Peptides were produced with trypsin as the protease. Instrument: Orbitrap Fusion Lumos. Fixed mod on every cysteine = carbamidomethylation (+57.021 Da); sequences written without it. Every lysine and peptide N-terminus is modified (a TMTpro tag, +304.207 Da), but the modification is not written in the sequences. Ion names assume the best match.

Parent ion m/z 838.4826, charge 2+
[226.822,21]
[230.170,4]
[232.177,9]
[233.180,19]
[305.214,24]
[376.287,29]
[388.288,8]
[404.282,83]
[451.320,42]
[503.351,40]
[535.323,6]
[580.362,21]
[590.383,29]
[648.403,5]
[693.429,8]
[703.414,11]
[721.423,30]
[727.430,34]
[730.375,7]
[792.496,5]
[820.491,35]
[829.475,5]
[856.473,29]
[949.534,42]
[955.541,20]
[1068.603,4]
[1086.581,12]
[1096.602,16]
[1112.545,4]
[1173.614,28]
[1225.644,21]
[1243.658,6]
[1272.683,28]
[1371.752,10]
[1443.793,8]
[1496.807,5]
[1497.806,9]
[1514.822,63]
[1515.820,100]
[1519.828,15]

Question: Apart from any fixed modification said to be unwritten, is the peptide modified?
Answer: Negative.

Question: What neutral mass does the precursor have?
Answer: By the relation M = (m/z − 1.00728) × 2, M is 1674.951 Da.

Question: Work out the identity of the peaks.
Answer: y1 +K at 451.320, y2 +E at 580.362, y3 +F at 727.430, y4 +E at 856.473, y5 +V at 955.541, y6 +M at 1086.581, y7 +S at 1173.614, y8 +V at 1272.683, b1 +V at 404.282, b2 +V at 503.351, b3 +S at 590.383, b4 +M at 721.423, b5 +V at 820.491, b6 +E at 949.534, b7 +F at 1096.602, b8 +E at 1225.644, b4-H2O at 703.414, a1 at 376.287, a4 at 693.429, a5 at 792.496, a7 at 1068.603, p-H2O++ at 829.475, whole tag at 305.214

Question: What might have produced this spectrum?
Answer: VVSMVEFEK
Conf.: confident
Next best: -